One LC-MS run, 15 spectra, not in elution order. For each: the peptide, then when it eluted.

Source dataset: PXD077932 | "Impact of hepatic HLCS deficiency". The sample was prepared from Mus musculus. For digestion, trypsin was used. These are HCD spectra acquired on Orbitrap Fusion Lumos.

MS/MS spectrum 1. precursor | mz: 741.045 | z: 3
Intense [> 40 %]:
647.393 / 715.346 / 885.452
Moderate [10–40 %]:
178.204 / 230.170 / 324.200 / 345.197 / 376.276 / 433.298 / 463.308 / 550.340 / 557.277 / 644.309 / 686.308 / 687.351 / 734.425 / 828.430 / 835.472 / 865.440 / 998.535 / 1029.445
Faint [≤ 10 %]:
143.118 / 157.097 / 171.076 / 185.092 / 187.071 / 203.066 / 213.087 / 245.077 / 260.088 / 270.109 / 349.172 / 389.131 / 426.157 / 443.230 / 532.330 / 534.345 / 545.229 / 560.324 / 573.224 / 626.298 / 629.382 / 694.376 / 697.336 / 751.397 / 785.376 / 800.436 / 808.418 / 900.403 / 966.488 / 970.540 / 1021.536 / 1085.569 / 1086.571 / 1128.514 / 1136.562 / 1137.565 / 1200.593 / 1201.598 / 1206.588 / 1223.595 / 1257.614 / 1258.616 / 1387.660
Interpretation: (tmt)-DPDSALGISDGETSPSSK(tmt) (very strong, 99%)
Peak annotations:
mz,ion
376.276,y1
463.308,y2
550.340,y3
647.393,y4
324.200,y4²⁺
734.425,y5
835.472,y6
1021.536,y8
1136.562,y9
1223.595,y10
345.197,b1
557.277,b3
644.309,b4
715.346,b5
828.430,b6
885.452,b7
998.535,b8
1085.569,b9
1200.593,b10
1257.614,b11
532.330,y3-H2O
629.382,y4-H2O
626.298,b4-H2O
697.336,b5-H2O
687.351,a5
800.436,a6
970.540,a8
157.097,internal SP-CO
185.092,internal SP
187.071,internal GE
203.066,internal DS
213.087,internal PD
260.088,internal SDG
389.131,internal SDGE
230.170,intact tag
1086.571,b9 iso1
1137.565,y9 iso1
1258.616,b11 iso1
tR = 53.4 min

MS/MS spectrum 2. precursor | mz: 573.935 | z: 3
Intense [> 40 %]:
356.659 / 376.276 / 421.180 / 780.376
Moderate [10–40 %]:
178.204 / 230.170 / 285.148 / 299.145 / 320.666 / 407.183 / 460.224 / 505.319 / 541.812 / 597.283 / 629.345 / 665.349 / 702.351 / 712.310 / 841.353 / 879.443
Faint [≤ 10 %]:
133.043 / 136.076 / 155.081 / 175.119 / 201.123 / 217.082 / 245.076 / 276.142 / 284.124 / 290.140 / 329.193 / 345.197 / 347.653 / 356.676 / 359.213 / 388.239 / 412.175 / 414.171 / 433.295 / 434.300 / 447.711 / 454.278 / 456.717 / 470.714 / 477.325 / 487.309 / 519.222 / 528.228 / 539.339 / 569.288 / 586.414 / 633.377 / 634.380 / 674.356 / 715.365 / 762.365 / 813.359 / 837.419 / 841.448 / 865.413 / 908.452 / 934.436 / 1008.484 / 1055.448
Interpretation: (tmt)-DDHDEVDC(cam)EK(tmt) (very strong, 99%)
Peak annotations:
mz,ion
376.276,y1
505.319,y2
665.349,y3
780.376,y4
879.443,y5
1008.484,y6
345.197,b1
460.224,b2
597.283,b3
299.145,b3²⁺
712.310,b4
356.659,b4²⁺
841.353,b5
421.180,b5²⁺
470.714,b6²⁺
1055.448,b7
528.228,b7²⁺
487.309,y2-H2O
762.365,y4-H2O
290.140,b3-H2O²⁺
347.653,b4-H2O²⁺
412.175,b5-H2O²⁺
519.222,b7-H2O²⁺
569.288,a3
813.359,a5
217.082,internal DE-CO
245.076,internal DE
133.043,immonium C(cam)
230.170,intact tag
tR = 26.5 min

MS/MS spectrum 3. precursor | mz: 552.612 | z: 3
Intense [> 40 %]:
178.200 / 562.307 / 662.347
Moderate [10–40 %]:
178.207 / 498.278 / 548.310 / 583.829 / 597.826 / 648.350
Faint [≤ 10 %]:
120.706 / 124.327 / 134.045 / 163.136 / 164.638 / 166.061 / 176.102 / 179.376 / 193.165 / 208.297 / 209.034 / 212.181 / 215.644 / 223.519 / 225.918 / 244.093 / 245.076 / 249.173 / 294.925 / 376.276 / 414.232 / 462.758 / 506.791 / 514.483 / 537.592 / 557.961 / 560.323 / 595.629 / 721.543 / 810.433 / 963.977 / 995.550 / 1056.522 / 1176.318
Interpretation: (tmt)-SRPQEPAQAEAQD (very strong, 99%)
Peak annotations:
mz,ion
134.045,y1
414.232,b5²⁺
462.758,b6²⁺
995.550,b7
498.278,b7²⁺
562.307,b8²⁺
597.826,b9²⁺
662.347,b10²⁺
244.093,y2-H2O
245.076,y2-NH3
810.433,b5-NH3
tR = 20.2 min

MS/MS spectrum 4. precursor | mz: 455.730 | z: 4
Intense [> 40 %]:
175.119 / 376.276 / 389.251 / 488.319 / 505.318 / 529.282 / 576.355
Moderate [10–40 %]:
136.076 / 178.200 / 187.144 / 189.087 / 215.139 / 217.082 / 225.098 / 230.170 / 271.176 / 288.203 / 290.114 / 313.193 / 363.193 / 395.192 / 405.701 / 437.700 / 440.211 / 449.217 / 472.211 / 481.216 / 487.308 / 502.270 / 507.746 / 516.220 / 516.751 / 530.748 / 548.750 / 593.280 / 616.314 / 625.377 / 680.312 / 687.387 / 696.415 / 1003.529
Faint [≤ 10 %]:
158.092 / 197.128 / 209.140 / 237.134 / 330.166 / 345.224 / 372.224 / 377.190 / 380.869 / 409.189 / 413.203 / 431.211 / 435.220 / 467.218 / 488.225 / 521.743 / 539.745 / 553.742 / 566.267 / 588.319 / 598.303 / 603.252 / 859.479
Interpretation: (tmt)-M(ox)TDSHGSYAHVTIR (very strong, 99%)
Peak annotations:
mz,ion
175.119,y1
288.203,y2
389.251,y3
488.319,y4
625.377,y5
313.193,y5²⁺
696.415,y6
859.479,y7
1003.529,y9
502.270,y9²⁺
380.869,y10³⁺
593.280,b3
680.312,b4
409.189,b5²⁺
437.700,b6²⁺
481.216,b7²⁺
158.092,y1-NH3
271.176,y2-NH3
372.224,y3-NH3
529.282,b3-CH4SO
616.314,b4-CH4SO
472.211,b7-H2O²⁺
553.742,b8-H2O²⁺
187.144,internal TI-CO
189.087,internal TD-CO
197.128,internal TI-H2O
209.140,internal HV-CO
215.139,internal TI
217.082,internal TD
225.098,internal SH
237.134,internal HV
136.076,immonium Y
230.170,intact tag
tR = 27.6 min

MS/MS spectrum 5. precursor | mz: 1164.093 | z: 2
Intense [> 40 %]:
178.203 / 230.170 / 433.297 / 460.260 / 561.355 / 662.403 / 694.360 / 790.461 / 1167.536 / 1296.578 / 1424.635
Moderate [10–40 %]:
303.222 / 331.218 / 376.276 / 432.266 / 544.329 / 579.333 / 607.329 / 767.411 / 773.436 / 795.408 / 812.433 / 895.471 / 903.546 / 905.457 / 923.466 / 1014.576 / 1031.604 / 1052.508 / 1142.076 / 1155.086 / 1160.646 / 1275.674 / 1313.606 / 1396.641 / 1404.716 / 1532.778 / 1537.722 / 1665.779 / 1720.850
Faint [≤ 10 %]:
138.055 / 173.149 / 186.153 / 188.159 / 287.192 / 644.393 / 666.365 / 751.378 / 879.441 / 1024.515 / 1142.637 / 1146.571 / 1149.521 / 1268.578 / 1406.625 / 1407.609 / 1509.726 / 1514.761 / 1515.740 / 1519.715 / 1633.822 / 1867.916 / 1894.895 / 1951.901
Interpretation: (tmt)-TEFSTQEDEQLQTQGK(tmt) (very strong, 99%)
Peak annotations:
mz,ion
376.276,y1
433.297,y2
561.355,y3
662.403,y4
790.461,y5
903.546,y6
1031.604,y7
1160.646,y8
1275.674,y9
1404.716,y10
1532.778,y11
1633.822,y12
1720.850,y13
1867.916,y14
331.218,b1
460.260,b2
607.329,b3
694.360,b4
795.408,b5
923.466,b6
1052.508,b7
1167.536,b8
1296.578,b9
1424.635,b10
1537.722,b11
1665.779,b12
1894.895,b14
1951.901,b15
544.329,y3-NH3
644.393,y4-H2O
773.436,y5-NH3
1014.576,y7-NH3
1142.637,y8-H2O
1514.761,y11-H2O
1515.740,y11-NH3
905.457,b6-H2O
1149.521,b8-H2O
1406.625,b10-H2O
1407.609,b10-NH3
1519.715,b11-H2O
303.222,a1
432.266,a2
579.333,a3
666.365,a4
767.411,a5
895.471,a6
1024.515,a7
1268.578,a9
1396.641,a10
1509.726,a11
1155.086,precursor-H2O²⁺
230.170,intact tag
tR = 50.8 min

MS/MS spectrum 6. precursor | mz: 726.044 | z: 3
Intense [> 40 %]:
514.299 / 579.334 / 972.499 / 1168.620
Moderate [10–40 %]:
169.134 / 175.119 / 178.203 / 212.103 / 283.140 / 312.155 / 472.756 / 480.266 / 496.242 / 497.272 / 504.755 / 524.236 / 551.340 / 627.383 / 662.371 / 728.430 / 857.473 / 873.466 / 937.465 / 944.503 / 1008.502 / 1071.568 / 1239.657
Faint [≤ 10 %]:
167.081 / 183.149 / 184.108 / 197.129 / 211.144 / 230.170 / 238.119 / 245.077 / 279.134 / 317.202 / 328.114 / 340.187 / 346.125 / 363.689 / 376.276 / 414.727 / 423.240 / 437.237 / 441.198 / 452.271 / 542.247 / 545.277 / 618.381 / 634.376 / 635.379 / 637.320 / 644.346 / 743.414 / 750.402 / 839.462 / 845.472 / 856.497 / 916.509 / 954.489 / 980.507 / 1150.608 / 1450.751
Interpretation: (tmt)-SYVM(ox)PNAPVDETIPLER (very strong, 99%)
Peak annotations:
mz,ion
175.119,y1
514.299,y4
627.383,y5
728.430,y6
857.473,y7
972.499,y8
1071.568,y9
1168.620,y10
1239.657,y11
1450.751,y13
317.202,b1
480.266,b2
579.334,b3
937.465,b6
1008.502,b7
497.272,y4-NH3
839.462,y7-H2O
954.489,y8-H2O
1150.608,y10-H2O
662.371,b4-CH4SO
873.466,b6-CH4SO
944.503,b7-CH4SO
452.271,a2
551.340,a3
980.507,a7
169.134,internal PV-CO
183.149,internal IP-CO
184.108,internal PN-CO
197.129,internal PV
211.144,internal IP
212.103,internal PN
245.077,internal DE
283.140,internal PNA
312.155,internal PVD
328.114,internal DET-H2O
340.187,internal PLE
346.125,internal DET
441.198,internal PVDE
542.247,internal PVDET
230.170,intact tag
tR = 58.7 min

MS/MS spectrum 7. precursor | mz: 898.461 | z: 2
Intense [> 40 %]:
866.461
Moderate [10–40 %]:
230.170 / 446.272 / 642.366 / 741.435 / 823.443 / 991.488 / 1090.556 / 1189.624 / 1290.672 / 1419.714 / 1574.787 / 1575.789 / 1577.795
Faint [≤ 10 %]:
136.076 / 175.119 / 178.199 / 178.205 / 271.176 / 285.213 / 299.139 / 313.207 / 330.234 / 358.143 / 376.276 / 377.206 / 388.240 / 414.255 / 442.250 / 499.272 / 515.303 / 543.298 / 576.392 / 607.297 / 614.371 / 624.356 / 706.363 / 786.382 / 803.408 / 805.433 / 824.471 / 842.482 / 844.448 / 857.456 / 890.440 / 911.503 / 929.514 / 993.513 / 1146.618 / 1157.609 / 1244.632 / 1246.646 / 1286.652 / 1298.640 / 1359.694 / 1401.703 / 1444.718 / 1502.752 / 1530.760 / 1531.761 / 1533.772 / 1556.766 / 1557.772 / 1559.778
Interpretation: (tmt)-M(ox)ETVVTSPMEGTIR (very strong, 99%)
Peak annotations:
mz,ion
175.119,y1
446.272,y4
803.408,y7
890.440,y8
991.488,y9
1189.624,y11
1290.672,y12
1419.714,y13
377.206,b1
607.297,b3
706.363,b4
805.433,b5
993.513,b7
1090.556,b8
271.176,y2-NH3
786.382,y7-NH3
1401.703,y13-H2O
442.250,b2-CH4SO
543.298,b3-CH4SO
642.366,b4-CH4SO
741.435,b5-CH4SO
842.482,b6-CH4SO
929.514,b7-CH4SO
1157.609,b9-CH4SO
1286.652,b10-CH4SO
1444.718,b12-CH4SO
866.461,precursor-CH4SO²⁺
358.143,internal PME
230.170,intact tag
tR = 52.1 min

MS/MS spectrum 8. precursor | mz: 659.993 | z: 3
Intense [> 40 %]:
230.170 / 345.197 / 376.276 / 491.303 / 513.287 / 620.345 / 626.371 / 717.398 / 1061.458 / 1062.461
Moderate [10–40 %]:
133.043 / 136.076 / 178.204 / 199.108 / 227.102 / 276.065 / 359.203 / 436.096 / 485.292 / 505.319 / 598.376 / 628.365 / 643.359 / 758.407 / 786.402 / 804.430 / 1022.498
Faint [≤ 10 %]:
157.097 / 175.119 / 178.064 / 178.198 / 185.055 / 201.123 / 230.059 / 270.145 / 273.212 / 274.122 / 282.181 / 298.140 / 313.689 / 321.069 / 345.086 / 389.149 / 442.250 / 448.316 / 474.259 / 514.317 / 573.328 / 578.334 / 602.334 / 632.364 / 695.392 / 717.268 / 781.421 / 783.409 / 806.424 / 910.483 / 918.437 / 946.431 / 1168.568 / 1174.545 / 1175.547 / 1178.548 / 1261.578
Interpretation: (tmt)-DPALC(cam)C(cam)DLSPEDK(tmt) (very strong, 99%)
Peak annotations:
mz,ion
376.276,y1
491.303,y2
620.345,y3
717.398,y4
359.203,y4²⁺
804.430,y5
345.197,b1
442.250,b2
513.287,b3
626.371,b4
786.402,b5
946.431,b6
1061.458,b7
1174.545,b8
1261.578,b9
602.334,y3-H2O
1175.547,y8-NH3
485.292,a3
598.376,a4
758.407,a5
918.437,a6
199.108,internal PE-CO
201.123,internal LS
227.102,internal PE
274.122,internal LC(cam)
276.065,internal C(cam)D
282.181,internal PAL
321.069,internal C(cam)C(cam)
389.149,internal C(cam)DL
436.096,internal C(cam)C(cam)D
717.268,internal PALC(cam)C(cam)D
133.043,immonium C(cam)
230.170,intact tag
1062.461,b7 iso1
tR = 54.8 min

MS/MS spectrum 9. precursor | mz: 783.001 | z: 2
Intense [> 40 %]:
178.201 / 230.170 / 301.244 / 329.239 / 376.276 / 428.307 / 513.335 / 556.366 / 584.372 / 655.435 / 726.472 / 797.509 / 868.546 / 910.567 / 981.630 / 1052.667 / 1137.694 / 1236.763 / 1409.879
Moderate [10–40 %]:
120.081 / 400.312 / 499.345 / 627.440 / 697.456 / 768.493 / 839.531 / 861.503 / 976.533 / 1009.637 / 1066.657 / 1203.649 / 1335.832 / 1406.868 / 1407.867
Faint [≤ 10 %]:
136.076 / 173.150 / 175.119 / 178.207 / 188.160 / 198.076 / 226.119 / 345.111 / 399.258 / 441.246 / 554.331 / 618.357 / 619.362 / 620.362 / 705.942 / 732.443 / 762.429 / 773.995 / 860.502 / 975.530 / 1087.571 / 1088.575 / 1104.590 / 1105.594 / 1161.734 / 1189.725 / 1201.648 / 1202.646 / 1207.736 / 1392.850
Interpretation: (tmt)-VVAGVAAALAHK(tmt) (very strong, 99%)
Peak annotations:
mz,ion
376.276,y1
513.335,y2
584.372,y3
697.456,y4
768.493,y5
839.531,y6
910.567,y7
1009.637,y8
1066.657,y9
1137.694,y10
1236.763,y11
329.239,b1
428.307,b2
499.345,b3
556.366,b4
655.435,b5
726.472,b6
797.509,b7
868.546,b8
981.630,b9
1052.667,b10
1189.725,b11
301.244,a1
400.312,a2
627.440,a5
1161.734,a11
773.995,precursor-H2O²⁺
230.170,intact tag
tR = 62.6 min

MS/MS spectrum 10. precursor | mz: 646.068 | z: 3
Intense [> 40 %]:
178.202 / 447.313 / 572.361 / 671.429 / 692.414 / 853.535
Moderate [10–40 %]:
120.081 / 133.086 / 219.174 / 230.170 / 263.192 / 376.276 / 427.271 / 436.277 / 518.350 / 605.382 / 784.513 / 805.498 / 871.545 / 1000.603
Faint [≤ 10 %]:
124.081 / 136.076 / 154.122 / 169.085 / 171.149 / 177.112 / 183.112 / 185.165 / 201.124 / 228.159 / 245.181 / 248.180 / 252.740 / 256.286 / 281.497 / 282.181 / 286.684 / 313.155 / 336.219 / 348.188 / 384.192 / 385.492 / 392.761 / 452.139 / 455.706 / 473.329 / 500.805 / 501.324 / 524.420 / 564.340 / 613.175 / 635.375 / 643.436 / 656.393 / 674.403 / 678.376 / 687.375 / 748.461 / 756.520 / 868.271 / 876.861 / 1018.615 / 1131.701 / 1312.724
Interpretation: (tmt)-ATVAVLSFILSSAAK(tmt) (very strong, 99%)
Peak annotations:
mz,ion
376.276,y1
447.313,y2
518.350,y3
605.382,y4
692.414,y5
805.498,y6
501.324,b3
572.361,b4
671.429,b5
784.513,b6
871.545,b7
1018.615,b8
1131.701,b9
674.403,y5-H2O
853.535,b7-H2O
1000.603,b8-H2O
473.329,a3
643.436,a5
756.520,a6
183.112,internal TV-H2O
201.124,internal TV
120.081,immonium F
230.170,intact tag
tR = 81.7 min

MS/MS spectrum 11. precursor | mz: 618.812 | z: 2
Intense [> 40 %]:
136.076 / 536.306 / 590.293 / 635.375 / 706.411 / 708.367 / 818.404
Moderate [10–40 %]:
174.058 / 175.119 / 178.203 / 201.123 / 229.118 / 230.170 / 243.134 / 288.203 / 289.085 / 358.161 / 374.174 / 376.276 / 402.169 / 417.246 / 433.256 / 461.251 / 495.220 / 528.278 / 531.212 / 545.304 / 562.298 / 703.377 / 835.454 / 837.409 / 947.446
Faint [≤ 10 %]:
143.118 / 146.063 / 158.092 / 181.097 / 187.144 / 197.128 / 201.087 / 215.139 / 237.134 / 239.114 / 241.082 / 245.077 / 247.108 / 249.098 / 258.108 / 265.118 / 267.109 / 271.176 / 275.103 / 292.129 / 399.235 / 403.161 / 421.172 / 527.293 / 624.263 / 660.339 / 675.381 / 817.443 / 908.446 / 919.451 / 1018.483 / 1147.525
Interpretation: (ac)-MDLEAVC(cam)K(tmt) (very strong, 99%)
Peak annotations:
mz,ion
376.276,y1
536.306,y2
635.375,y3
706.411,y4
835.454,y5
174.058,b1
289.085,b2
402.169,b3
531.212,b4
817.443,y5-H2O
146.063,a1
374.174,a3
358.161,internal DLE
230.170,intact tag
tR = 61.6 min

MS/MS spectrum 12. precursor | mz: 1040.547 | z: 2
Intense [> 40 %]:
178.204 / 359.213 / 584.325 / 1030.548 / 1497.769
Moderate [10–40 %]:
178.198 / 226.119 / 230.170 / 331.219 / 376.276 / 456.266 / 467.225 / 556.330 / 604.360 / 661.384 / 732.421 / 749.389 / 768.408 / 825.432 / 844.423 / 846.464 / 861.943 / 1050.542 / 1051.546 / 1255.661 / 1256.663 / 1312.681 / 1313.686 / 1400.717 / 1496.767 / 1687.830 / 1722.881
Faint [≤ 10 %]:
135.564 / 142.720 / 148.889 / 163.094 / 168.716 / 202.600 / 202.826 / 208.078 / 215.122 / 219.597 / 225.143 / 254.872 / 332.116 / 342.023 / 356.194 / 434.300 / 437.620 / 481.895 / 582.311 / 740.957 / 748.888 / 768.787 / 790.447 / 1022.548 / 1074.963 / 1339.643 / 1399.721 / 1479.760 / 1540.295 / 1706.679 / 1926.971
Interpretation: (tmt)-EPQPSGPQPSGGAGGGGGK(tmt) (very strong, 99%)
Peak annotations:
mz,ion
376.276,y1
604.360,y5
661.384,y6
732.421,y7
846.464,y9
1030.548,y11
1255.661,y13
1312.681,y14
1399.721,y15
1496.767,y16
748.888,y16²⁺
359.213,b1
456.266,b2
584.325,b3
768.408,b5
825.432,b6
1050.542,b8
331.219,a1
556.330,a3
1022.548,a8
226.119,internal PQ
467.225,internal PQPSG
230.170,intact tag
1051.546,b8 iso1
tR = 27.9 min

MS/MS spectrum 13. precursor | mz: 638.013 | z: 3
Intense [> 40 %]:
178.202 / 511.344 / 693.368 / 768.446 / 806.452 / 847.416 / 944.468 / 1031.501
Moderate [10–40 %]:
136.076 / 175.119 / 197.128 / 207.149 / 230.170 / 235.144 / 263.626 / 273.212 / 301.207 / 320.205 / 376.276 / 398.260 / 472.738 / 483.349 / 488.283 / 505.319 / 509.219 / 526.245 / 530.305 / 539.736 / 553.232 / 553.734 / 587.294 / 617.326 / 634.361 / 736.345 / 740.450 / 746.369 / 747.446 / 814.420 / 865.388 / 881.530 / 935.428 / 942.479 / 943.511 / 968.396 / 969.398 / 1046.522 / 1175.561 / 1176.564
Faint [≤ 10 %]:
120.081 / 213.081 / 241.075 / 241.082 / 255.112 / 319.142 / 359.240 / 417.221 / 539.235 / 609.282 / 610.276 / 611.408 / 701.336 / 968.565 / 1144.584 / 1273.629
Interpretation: (tmt)-APLQELSPTEEEALR (very strong, 99%)
Peak annotations:
mz,ion
175.119,y1
359.240,y3
488.283,y4
617.326,y5
746.369,y6
847.416,y7
944.468,y8
472.738,y8²⁺
1031.501,y9
1144.584,y10
1273.629,y11
301.207,b1
398.260,b2
511.344,b3
768.446,b5
881.530,b6
968.565,b7
273.212,a1
483.349,a3
740.450,a5
230.170,intact tag
tR = 59.5 min

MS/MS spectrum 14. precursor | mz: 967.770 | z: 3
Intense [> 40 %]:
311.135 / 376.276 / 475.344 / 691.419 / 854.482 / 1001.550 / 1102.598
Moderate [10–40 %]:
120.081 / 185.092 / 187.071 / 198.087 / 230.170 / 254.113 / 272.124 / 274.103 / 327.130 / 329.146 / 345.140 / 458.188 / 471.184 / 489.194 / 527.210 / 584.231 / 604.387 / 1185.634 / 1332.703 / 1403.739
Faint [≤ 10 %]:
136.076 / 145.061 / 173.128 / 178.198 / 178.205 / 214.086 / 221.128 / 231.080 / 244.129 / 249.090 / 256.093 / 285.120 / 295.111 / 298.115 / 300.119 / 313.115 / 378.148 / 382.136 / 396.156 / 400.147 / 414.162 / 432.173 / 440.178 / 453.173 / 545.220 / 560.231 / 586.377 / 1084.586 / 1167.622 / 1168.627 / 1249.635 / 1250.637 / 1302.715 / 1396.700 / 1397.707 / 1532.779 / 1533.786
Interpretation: (ac)-AASGESGASGGGGSTEEAFM(ox)TFYSEVK(tmt) (very strong, 99%)
Peak annotations:
mz,ion
376.276,y1
475.344,y2
604.387,y3
691.419,y4
854.482,y5
1001.550,y6
1102.598,y7
1249.635,y8
1396.700,y9
185.092,b2
272.124,b3
329.146,b4
458.188,b5
545.220,b6
586.377,y3-H2O
1084.586,y7-H2O
1185.634,y8-CH4SO
1332.703,y9-CH4SO
1403.739,y10-CH4SO
1532.779,y11-CH4SO
254.113,b3-H2O
311.135,b4-H2O
440.178,b5-H2O
527.210,b6-H2O
584.231,b7-H2O
244.129,a3
145.061,internal SG
187.071,internal GE
231.080,internal M(ox)T-H2O
249.090,internal M(ox)T
256.093,internal SGE-H2O
274.103,internal SGE
295.111,internal FM(ox)
345.140,internal ASGE
378.148,internal FM(ox)T-H2O
396.156,internal FM(ox)T
120.081,immonium F
136.076,immonium Y
230.170,intact tag
1250.637,y8 iso1
1397.707,y9 iso1
1533.786,y11-CH4SO iso1
tR = 70.6 min

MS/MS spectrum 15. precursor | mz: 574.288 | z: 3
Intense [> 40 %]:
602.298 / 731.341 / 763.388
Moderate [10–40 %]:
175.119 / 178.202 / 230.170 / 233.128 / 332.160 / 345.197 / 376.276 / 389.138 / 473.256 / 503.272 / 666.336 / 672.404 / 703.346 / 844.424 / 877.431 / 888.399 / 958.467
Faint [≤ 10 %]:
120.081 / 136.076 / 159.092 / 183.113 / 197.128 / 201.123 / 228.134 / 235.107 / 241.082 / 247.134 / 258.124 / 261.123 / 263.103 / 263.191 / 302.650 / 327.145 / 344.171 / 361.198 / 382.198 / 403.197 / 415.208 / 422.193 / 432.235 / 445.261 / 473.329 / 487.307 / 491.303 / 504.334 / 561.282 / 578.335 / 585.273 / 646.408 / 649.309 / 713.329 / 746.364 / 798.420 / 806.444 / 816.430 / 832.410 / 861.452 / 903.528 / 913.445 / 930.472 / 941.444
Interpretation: (tmt)-DQEELNPYAAWR (very strong, 99%)
Peak annotations:
mz,ion
175.119,y1
361.198,y2
432.235,y3
503.272,y4
666.336,y5
763.388,y6
382.198,y6²⁺
877.431,y7
345.197,b1
473.256,b2
602.298,b3
731.341,b4
844.424,b5
958.467,b6
344.171,y2-NH3
415.208,y3-NH3
649.309,y5-NH3
746.364,y6-NH3
585.273,b3-NH3
713.329,b4-H2O
941.444,b6-NH3
445.261,a2
703.346,a4
816.430,a5
930.472,a6
228.134,internal LN
233.128,internal PY-CO
235.107,internal YA
258.124,internal AW
261.123,internal PY
332.160,internal PYA
403.197,internal PYAA
136.076,immonium Y
159.092,immonium W
230.170,intact tag
tR = 59.8 min